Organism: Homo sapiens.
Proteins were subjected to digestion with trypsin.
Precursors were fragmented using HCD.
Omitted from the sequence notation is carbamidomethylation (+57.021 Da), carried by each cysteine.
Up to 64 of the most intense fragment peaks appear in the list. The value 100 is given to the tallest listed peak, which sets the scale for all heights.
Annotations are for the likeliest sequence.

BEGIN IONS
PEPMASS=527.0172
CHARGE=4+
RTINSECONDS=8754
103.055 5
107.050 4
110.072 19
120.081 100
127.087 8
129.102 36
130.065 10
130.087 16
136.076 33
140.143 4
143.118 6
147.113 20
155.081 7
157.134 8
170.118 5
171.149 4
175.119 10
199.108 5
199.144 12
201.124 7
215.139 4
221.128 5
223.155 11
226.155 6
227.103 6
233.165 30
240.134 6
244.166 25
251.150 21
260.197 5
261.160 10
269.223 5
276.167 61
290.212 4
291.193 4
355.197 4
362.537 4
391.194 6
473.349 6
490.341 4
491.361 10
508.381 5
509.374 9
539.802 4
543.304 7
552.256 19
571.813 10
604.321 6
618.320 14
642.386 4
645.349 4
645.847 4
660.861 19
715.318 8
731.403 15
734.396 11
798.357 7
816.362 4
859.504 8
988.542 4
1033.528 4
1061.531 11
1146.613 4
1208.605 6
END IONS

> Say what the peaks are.
175.12 y(1) +R; 276.17 y(2) +T; 391.19 y(3) +D; 618.32 y(5) +NI; 731.40 y(6) +L; 859.50 y(7) +K; 988.54 y(8) +E; 543.30 y(9)^2 +P; 362.54 y(9)^3; 571.81 y(10)^2 +G; 645.35 y(11)^2 +F; 251.15 b(2) +HL; 552.26 b(4) +WD; 715.32 b(5) +Y; 816.36 b(6) +T; 798.36 b(6)-H2O; 223.16 a(2); 127.09 int(GP-CO); 155.08 int(GP); 199.11 int(PE-CO); 227.10 int(PE); 355.20 int(PEK); 110.07 Imm-H; 120.08 Imm-F; 136.08 Imm-Y; 645.85 y(11)^2 isotope

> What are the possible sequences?
  HLWDYTFGPEKLNIDTR [99%]

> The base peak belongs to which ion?
Identity of m/z 120.081: Imm-F - the immonium ion of phenylalanine.

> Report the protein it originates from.
Actin-related protein 2 (ACTR2, P61160), residues 87 to 103.

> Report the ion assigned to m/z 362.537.
The annotation at m/z 362.537 is y(9)^3, which stands for the last 9 residues (PEKLNIDTR), charge 3+.

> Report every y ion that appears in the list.
y1, y2, y3, y5, y6, y7, y8, y9, y10 and y11.